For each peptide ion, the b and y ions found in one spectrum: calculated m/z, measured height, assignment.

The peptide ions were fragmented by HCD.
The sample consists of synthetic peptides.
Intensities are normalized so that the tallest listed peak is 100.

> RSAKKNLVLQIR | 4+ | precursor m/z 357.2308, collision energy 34
(158.0924,27) <b3++>
(175.1190,70) <y1+>
(244.1404,8) <b2+>
(265.1765,2) <y4++>
(266.8363,1) <b7+++>
(286.1874,8) <b5++>
(288.2030,60) <y2+>
(299.8591,1) <b8+++>
(315.1775,14) <b3+>
(328.5502,6) <y8+++>
(343.2088,25) <b6++>
(399.7509,54) <b7++>
(416.2616,100) <y3+>
(443.2725,15) <b4+>
(449.2851,32) <b8++>
(492.3217,3) <y8++>
(505.8271,5) <b9++>
(529.3456,92) <y4+>
(556.3691,2) <y9++>
(571.3674,10) <b5+>
(628.4141,4) <y5+>
(685.4104,4) <b6+>
(798.4944,5) <b7+>

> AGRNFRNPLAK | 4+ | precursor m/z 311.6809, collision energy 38
(129.0659,5) <b2+>
(147.1128,48) <y1+>
(214.6470,4) <y4++>
(218.1499,35) <y2+>
(285.1670,6) <b3+>
(331.2340,5) <y3+>
(351.6934,33) <b6++>
(399.2099,11) <b4+>
(408.7148,100) <b7++>
(457.2412,2) <b8++>
(546.2783,7) <b5+>
(702.3794,1) <b6+>

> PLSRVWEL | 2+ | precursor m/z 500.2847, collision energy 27
(132.1019,22) <y1+>
(211.1441,21) <b2+>
(227.6423,1) <b4++>
(261.1445,3) <y2+>
(277.1765,1) <b5++>
(298.1761,2) <b3+>
(370.2161,14) <b6++>
(434.7374,65) <b7++>
(447.2238,2) <y3+>
(451.7584,1) <y7++>
(454.2773,6) <b4+>
(553.3456,13) <b5+>
(702.3933,3) <y5+>
(739.4250,35) <b6+>
(789.4254,100) <y6+>
(868.4676,40) <b7+>
(902.5094,56) <y7+>

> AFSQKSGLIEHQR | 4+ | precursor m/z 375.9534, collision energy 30
(175.1190,30) <y1+>
(219.1128,12) <b2+>
(220.6219,20) <y3++>
(285.1432,6) <y4++>
(303.1775,35) <y2+>
(341.6852,18) <y5++>
(398.2272,7) <y6++>
(399.2229,5) <y10+++>
(426.7379,14) <y7++>
(428.2336,20) <y11+++>
(440.2365,78) <y3+>
(470.2540,31) <y8++>
(477.2564,4) <y12+++>
(534.3015,41) <y9++>
(569.2791,100) <y4+>
(598.3307,2) <y10++>
(641.8467,9) <y11++>
(682.3631,42) <y5+>
(795.4471,6) <y6+>
(852.4686,19) <y7+>
(939.5007,38) <y8+>
(1067.5956,2) <y9+>

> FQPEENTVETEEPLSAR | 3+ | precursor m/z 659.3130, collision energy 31
(175.1190,15) <y1+>
(246.1561,5) <y2+>
(272.1661,21) <y5++>
(276.1343,72) <b2+>
(333.1881,13) <y3+>
(446.2722,7) <y4+>
(543.3250,100) <y5+>
(672.3675,32) <y6+>
(801.4101,23) <y7+>
(902.4578,49) <y8+>
(1031.5004,57) <y9+>
(1130.5688,4) <y10+>

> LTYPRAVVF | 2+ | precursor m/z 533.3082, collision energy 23
(166.0863,76) <y1+>
(215.1390,51) <b2+>
(265.1547,35) <y2+>
(344.7107,1) <y6++>
(351.7003,1) <b6++>
(378.2024,3) <b3+>
(401.2345,18) <b7++>
(426.2423,36) <y7++>
(450.7687,32) <b8++>
(475.2551,1) <b4+>
(476.7662,4) <y8++>
(591.3613,2) <y5+>
(631.3562,1) <b5+>
(688.4141,90) <y6+>
(702.3933,3) <b6+>
(801.4617,63) <b7+>
(851.4774,93) <y7+>
(900.5302,100) <b8+>
(952.5251,22) <y8+>

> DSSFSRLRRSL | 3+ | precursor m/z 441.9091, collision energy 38
(132.1019,81) <y1+>
(203.0663,63) <b2+>
(219.1339,15) <y2+>
(266.1717,16) <y4++>
(517.8145,62) <y8++>
(561.3306,100) <y9++>
(604.8466,19) <y10++>

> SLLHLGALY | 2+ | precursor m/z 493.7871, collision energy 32
(182.0812,100) <y1+>
(201.1234,5) <b2+>
(295.1652,11) <y2+>
(314.2074,1) <b3+>
(346.7081,1) <b7++>
(451.2664,26) <b4+>
(564.3504,23) <b5+>
(621.3719,26) <b6+>
(673.3668,3) <y6+>
(692.4090,98) <b7+>
(786.4509,7) <y7+>
(805.4930,26) <b8+>

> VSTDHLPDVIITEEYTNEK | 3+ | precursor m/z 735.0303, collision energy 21
(147.1128,3) <y1+>
(187.1077,1) <b2+>
(276.1554,3) <y2+>
(390.1983,14) <y3+>
(433.2061,4) <b8++>
(456.7009,3) <y7++>
(482.7404,24) <b9++>
(491.2460,17) <y4+>
(507.2247,25) <y8++>
(539.2824,55) <b10++>
(563.7668,28) <y9++>
(595.8244,28) <b11++>
(620.3088,5) <y10++>
(646.3483,27) <b12++>
(653.3253,9) <b6+>
(654.3093,34) <y5+>
(710.8696,5) <b13++>
(775.3909,12) <b14++>
(775.8829,9) <y13++>
(783.3519,44) <y6+>
(856.9225,2) <b15++>
(865.4050,9) <b8+>
(907.4464,4) <b16++>
(912.3945,46) <y7+>
(964.4678,56) <b17++>
(964.4734,56) <b9+>
(1008.9916,2) <y17++>
(1013.4422,100) <y8+>
(1028.9891,2) <b18++>
(1052.5077,1) <y18++>
(1077.5575,74) <b10+>
(1126.5262,35) <y9+>
(1190.6416,20) <b11+>
(1239.6104,3) <y10+>
(1291.6892,2) <b12+>
(1420.7318,1) <b13+>

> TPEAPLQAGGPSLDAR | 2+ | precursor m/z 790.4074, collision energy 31
(175.1190,5) <y1+>
(199.1077,31) <b2+>
(246.1561,56) <y2+>
(328.1503,50) <b3+>
(361.1830,6) <y3+>
(386.7010,1) <y8++>
(399.1874,48) <b4+>
(474.2671,2) <y4+>
(486.2489,3) <y10++>
(496.2402,4) <b5+>
(542.7909,1) <y11++>
(561.2991,1) <y5+>
(591.3173,34) <y12++>
(609.3243,6) <b6+>
(626.8359,14) <y13++>
(658.3519,10) <y6+>
(691.3572,1) <y14++>
(715.3734,13) <y7+>
(737.3828,5) <b7+>
(739.8835,12) <y15++>
(772.3948,47) <y8+>
(808.4199,5) <b8+>
(843.4319,50) <y9+>
(865.4414,1) <b9+>
(922.4629,1) <b10+>
(971.4905,26) <y10+>
(1084.5746,11) <y11+>
(1181.6273,100) <y12+>
(1252.6644,13) <y13+>
(1334.6587,1) <b14+>
(1381.7070,7) <y14+>
(1478.7598,1) <y15+>

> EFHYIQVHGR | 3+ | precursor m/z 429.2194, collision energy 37
(175.1190,43) <y1+>
(185.1033,33) <y3++>
(232.1404,77) <y2+>
(298.6668,3) <y5++>
(369.1993,100) <y3+>
(414.1772,21) <b3+>
(468.2677,42) <y4+>
(505.2700,4) <y8++>
(577.2405,8) <b4+>
(596.3263,51) <y5+>
(690.3246,7) <b5+>
(709.4104,30) <y6+>
(872.4737,21) <y7+>

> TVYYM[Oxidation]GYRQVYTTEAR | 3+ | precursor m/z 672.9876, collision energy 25
(201.1234,17) <b2+>
(246.1561,1) <y2+>
(364.1867,4) <b3+>
(476.2463,1) <y4+>
(525.7393,2) <b8++>
(562.2964,2) <y9++>
(577.2940,5) <y5+>
(589.7686,4) <b9++>
(639.3028,3) <b10++>
(672.3387,30) <y11++>
(720.8345,1) <b11++>
(740.3574,10) <y6+>
(745.8564,10) <y12++>
(827.3881,20) <y13++>
(908.9198,100) <y14++>
(967.4843,1) <y8+>
(1050.4713,1) <b8+>

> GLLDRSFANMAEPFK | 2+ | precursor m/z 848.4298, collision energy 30
(147.1128,19) <y1+>
(171.1128,2) <b2+>
(294.1812,15) <y2+>
(391.2340,100) <y3+>
(487.7563,4) <b9++>
(520.2766,7) <y4+>
(553.2766,4) <b10++>
(555.3250,4) <b5+>
(588.7952,2) <b11++>
(591.3137,5) <y5+>
(642.3569,1) <b6+>
(649.3215,11) <y11++>
(653.3165,1) <b12++>
(701.8428,1) <b13++>
(706.8350,1) <y12++>
(722.3542,3) <y6+>
(763.3770,2) <y13++>
(789.4254,3) <b7+>
(836.3971,1) <y7+>
(860.4625,5) <b8+>
(907.4342,6) <y8+>
(974.5054,10) <b9+>
(1054.5027,1) <y9+>
(1105.5459,8) <b10+>
(1141.5347,3) <y10+>
(1176.5830,13) <b11+>
(1305.6256,82) <b12+>
(1549.7468,4) <b14+>